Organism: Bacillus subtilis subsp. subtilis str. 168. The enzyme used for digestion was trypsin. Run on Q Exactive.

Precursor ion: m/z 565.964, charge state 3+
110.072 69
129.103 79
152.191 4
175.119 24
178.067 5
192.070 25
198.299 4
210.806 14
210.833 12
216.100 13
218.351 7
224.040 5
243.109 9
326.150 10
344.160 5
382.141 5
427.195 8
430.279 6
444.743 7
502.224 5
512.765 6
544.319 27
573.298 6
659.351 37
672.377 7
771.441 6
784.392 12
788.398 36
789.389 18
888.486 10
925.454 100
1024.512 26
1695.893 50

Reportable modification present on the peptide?
No modifications to list.

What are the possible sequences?
KTNQTVVHEDNAAIR - high, 99%

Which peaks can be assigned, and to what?
175.119 y1 +R; 430.279 y4 +AAI; 544.319 y5 +N; 659.351 y6 +D; 788.398 y7 +E; 925.454 y8 +H; 1024.512 y9 +V; 512.765 y9^2; 784.392 y14^2; 573.298 b5; 672.377 b6 +V; 771.441 b7 +V; 1695.893 precursor; 216.100 TN internal; 243.109 NQ internal; 326.150 TNQ-H2O internal; 344.160 TNQ internal; 110.072 H immonium

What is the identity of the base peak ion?
Assignment for m/z 925.454: y8, i.e. the last 8 residues (HEDNAAIR), charge 1+.